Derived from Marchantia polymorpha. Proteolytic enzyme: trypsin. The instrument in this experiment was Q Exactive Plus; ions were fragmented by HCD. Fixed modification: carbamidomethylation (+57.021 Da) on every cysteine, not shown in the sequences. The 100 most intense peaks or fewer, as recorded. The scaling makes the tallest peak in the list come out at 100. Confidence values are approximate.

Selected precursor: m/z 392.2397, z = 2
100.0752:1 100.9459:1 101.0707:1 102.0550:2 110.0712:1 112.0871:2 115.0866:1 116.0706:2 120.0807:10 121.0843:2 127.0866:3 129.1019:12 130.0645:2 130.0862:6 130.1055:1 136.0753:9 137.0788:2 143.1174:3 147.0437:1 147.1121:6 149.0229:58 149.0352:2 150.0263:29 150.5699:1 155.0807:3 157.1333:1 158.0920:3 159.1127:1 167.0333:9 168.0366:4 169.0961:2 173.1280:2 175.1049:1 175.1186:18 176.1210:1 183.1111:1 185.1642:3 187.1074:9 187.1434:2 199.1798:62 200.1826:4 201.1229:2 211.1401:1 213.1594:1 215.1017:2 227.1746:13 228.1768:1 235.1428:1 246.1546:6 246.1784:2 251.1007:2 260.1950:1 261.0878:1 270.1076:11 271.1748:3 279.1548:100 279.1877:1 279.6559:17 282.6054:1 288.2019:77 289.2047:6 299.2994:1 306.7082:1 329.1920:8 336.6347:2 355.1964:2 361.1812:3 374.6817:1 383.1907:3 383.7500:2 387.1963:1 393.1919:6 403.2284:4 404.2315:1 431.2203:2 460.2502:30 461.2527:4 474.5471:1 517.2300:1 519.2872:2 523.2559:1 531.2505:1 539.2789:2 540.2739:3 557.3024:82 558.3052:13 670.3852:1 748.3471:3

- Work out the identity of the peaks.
  175.12: y1, 288.20: y2, 403.23: y3, 460.25: y4, 557.30: y5, 279.15: y5^2+, 670.39: y6, 227.17: b2, 158.09: y1-17, 271.17: y2-17, 540.27: y5-17, 199.18: a2, 127.09: int. PG-28, 155.08: int. PG, 270.11: int. PGD, 383.19: int. LPGD, 112.09: R-17 immonium, 176.12: y1 isotope, 200.18: a2 isotope, 228.18: b2 isotope, 279.66: y5^2+ isotope, 289.20: y2 isotope, 404.23: y3 isotope, 461.25: y4 isotope, 558.31: y5 isotope

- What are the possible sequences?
  LLPGDLR [high]

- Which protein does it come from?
  [phosphatase 2A protein]-leucine-carboxy methyltransferase (AXG93_1962s1680, A0A176WFC7), residues 101 to 107.

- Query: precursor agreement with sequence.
  Theoretical m/z 392.2398; mass error -0.2 ppm.